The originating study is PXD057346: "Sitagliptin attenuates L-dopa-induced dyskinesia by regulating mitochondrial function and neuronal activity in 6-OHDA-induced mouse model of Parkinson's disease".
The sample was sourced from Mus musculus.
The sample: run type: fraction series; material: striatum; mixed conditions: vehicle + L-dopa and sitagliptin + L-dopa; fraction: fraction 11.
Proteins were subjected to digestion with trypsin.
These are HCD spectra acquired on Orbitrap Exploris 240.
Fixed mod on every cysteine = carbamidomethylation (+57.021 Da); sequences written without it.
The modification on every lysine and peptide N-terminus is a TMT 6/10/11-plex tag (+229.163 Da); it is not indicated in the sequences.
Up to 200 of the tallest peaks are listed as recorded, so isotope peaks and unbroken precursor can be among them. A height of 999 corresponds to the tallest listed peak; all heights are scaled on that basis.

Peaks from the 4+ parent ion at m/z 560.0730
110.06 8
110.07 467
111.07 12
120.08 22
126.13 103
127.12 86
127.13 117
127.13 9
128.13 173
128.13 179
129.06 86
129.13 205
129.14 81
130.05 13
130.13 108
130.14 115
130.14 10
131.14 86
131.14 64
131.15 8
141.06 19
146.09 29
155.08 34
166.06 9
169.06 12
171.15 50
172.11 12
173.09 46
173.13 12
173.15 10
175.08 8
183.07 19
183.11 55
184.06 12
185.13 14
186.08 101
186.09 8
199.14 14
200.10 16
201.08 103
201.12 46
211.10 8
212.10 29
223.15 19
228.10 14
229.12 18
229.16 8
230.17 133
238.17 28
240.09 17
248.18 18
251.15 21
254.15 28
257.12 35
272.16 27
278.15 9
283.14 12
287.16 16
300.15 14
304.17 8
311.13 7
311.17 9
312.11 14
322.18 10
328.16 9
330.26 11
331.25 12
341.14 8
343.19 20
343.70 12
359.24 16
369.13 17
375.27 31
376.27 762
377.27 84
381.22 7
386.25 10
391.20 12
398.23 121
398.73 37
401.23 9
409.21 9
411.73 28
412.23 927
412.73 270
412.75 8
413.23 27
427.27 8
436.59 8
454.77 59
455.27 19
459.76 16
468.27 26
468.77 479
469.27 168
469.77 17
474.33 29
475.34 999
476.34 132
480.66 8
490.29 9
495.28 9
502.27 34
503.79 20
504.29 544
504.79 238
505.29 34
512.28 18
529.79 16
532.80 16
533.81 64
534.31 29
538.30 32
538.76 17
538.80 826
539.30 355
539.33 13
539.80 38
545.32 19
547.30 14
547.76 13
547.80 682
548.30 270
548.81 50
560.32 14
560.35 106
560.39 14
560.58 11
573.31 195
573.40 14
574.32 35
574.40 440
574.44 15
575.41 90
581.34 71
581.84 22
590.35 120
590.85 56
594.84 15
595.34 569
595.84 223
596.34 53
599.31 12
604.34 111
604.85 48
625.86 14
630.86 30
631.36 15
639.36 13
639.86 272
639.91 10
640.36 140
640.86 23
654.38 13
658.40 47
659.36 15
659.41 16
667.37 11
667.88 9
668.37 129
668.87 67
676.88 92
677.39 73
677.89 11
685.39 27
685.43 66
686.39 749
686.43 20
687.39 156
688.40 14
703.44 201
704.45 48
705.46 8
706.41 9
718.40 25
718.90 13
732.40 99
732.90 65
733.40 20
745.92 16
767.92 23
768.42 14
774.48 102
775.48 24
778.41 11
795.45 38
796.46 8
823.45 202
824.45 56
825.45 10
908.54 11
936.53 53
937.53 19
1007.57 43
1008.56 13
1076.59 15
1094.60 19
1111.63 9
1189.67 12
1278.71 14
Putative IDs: {"GNTALHIASLAGQAEVVK": "secure"}
Modified residues: only the fixed ones
Calculated mass: 2236.2945 Da
Precursor mass error: -14.1 ppm
Bond coverage: 16 of 17
Neutral mass: 2236.263 Da
Peak annotations:
110.07	imm H
111.07	imm H isotope
126.13	reporter
127.12	reporter
127.13	reporter
127.13	reporter
128.13	reporter
128.13	reporter
129.06	internal AG
129.13	reporter
129.14	reporter
130.13	reporter
130.14	reporter
130.14	reporter
131.14	reporter
131.14	reporter
131.15	reporter
155.08	internal TA-18
171.15	internal VV-28
172.11	internal QA-28
173.09	internal TA
173.13	internal SL-28
183.07	internal AE-18
183.11	internal SL-18
185.13	internal AL
186.08	internal GQ
199.14	internal VV
200.10	internal QA
201.08	internal AE
201.12	internal SL
211.10	internal EV-18
223.15	internal LH-28
229.12	internal EV
230.17	cleaved tag
238.17	y2^2+
251.15	internal LH
254.15	internal IAS-18
257.12	internal AGQ
272.16	internal IAS
300.15	internal AEV
322.18	internal ALH
328.16	internal AGQA
343.19	internal ASLA
359.24	y1-17
376.27	y1
377.27	y1 isotope
401.23	b2
409.21	internal HIAS
412.23	b6^2+
412.73	b6^2+ isotope
413.23	b6^2+ 2nd isotope
459.76	b7-18^2+
468.77	b7^2+
469.27	b7^2+ isotope
469.77	b7^2+ 2nd isotope
475.34	y2
476.34	y2 isotope
495.28	b8-18^2+
502.27	b3
504.29	b8^2+
504.79	b8^2+ isotope
505.29	b8^2+ 2nd isotope
538.80	b9-18^2+
539.30	b9-18^2+ isotope
539.80	b9-18^2+ 2nd isotope
545.32	a4
547.80	b9^2+
548.30	b9^2+ isotope
548.81	b9^2+ 2nd isotope
573.31	b4
574.32	b4 isotope
574.40	y3
575.41	y3 isotope
595.34	b10-18^2+
595.84	b10-18^2+ isotope
596.34	b10-18^2+ 2nd isotope
604.34	b10^2+
604.85	b10^2+ isotope
630.86	b11-18^2+
631.36	b11-18^2+ isotope
639.86	b11^2+
640.36	b11^2+ isotope
640.86	b11^2+ 2nd isotope
658.40	a5
659.36	b12-18^2+
659.41	a5 isotope
668.37	b12^2+
668.87	b12^2+ isotope
685.43	y4-18
686.39	b5
686.43	y4-18 isotope
687.39	b5 isotope
688.40	b5 2nd isotope
703.44	y4
704.45	y4 isotope
705.46	y4 2nd isotope
732.40	b13^2+
732.90	b13^2+ isotope
733.40	b13^2+ 2nd isotope
767.92	b14^2+
768.42	b14^2+ isotope
774.48	y5
775.48	y5 isotope
795.45	a6
796.46	a6 isotope
823.45	b6
824.45	b6 isotope
825.45	b6 2nd isotope
908.54	a7
936.53	b7
937.53	b7 isotope
1007.57	b8
1076.59	b9-18
1094.60	b9
1189.67	b10-18
1278.71	b11